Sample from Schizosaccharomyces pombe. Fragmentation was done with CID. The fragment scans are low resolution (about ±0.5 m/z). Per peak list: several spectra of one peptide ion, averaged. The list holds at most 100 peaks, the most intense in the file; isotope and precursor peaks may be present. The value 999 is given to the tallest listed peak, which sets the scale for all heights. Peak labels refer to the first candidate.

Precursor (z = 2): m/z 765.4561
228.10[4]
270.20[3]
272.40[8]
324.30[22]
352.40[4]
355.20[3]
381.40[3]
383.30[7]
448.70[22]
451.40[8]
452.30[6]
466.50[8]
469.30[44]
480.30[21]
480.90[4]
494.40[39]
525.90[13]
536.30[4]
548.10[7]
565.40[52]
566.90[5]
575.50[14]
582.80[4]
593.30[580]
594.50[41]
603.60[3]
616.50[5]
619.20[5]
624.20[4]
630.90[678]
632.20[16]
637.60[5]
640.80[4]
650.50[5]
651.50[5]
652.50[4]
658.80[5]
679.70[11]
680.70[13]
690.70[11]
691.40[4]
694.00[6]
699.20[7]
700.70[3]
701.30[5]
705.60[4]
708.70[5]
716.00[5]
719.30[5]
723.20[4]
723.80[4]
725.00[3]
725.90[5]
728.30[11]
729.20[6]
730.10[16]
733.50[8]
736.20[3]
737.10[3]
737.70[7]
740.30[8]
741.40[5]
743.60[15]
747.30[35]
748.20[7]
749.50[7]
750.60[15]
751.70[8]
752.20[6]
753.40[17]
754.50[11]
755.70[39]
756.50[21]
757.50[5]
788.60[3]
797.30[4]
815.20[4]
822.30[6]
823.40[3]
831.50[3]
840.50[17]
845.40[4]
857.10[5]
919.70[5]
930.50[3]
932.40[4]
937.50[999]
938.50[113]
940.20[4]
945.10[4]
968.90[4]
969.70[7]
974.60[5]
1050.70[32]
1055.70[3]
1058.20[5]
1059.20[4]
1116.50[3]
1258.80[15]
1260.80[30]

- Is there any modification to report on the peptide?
  No, there is none to report.

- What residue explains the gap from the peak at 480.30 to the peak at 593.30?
  It works out to 113.00, which fits leucine or isoleucine (L/I) (residue mass 113.08).

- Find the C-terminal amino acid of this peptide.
  Arginine [R].

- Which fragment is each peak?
  469.30 -> y9++, 480.30 -> b5+, 565.40 -> a6+, 593.30 -> b6+, 630.90 -> y12++, 937.50 -> y9+, 938.50 -> y9+ 13C, 1050.70 -> y10+, 1260.80 -> y12+

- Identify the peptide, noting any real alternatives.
  1. GLVPLLPPPSSSIPR (0.99)

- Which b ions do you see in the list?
  b5 and b6.

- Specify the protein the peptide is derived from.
  SWI/SNF and RSC complexes subunit ssr1 (ssr1, O13788), residues 168 to 182.